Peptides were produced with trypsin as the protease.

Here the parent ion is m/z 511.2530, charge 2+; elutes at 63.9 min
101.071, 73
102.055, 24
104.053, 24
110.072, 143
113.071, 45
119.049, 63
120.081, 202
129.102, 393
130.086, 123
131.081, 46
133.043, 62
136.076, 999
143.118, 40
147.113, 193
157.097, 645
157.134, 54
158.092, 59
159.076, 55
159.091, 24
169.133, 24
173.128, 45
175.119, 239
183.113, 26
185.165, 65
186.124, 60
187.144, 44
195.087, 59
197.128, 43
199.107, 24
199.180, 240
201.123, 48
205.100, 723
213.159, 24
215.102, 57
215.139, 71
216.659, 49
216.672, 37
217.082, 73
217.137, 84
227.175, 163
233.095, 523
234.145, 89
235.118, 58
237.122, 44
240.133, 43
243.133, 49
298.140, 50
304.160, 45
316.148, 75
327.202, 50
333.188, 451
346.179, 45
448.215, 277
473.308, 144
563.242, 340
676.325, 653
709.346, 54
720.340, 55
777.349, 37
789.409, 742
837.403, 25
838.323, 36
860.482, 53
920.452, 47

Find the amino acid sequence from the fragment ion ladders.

Precursor record: m/z 511.2530 | charge 2+ | neutral mass 1020.491 Da.

y series read C-terminus first; origin at water plus a proton (19.018):
y1 175.119: +156.101 = R
y3 333.188: +158.069 = possibly A + S, or G + T
y4 448.215: +115.027 = D
y5 563.242: +115.027 = D
y6 676.325: +113.083 = L/I
y7 789.409: +113.084 = L/I
y8 920.452: +131.043 = M
Going from the last y ion to the whole peptide (MH+): 101.05 = T

b series read N-terminus first; origin at a proton (1.007):
b2 233.095: +232.088 = possibly M + T
b3 346.179: +113.084 = L/I

From these steps alone: TMLLDD<158.069>R. L = Leu or Ile.

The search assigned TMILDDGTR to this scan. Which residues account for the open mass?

158.069 = GT (calculated 158.069)
The peptide's calculated mass is 1020.491 Da.

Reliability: secure, 99%
Ion assignments: {"y1": 175.12, "y3": 333.19, "y4": 448.22, "y5": 563.24, "y6": 676.33, "y7": 789.41, "y8": 920.45, "b2": 233.10, "b3": 346.18, "y1-NH3": 158.09, "a2": 205.10, "internal GT-CO": 131.08, "internal GT": 159.08, "internal IL-CO": 199.18, "internal IL": 227.18, "Imm-M": 104.05}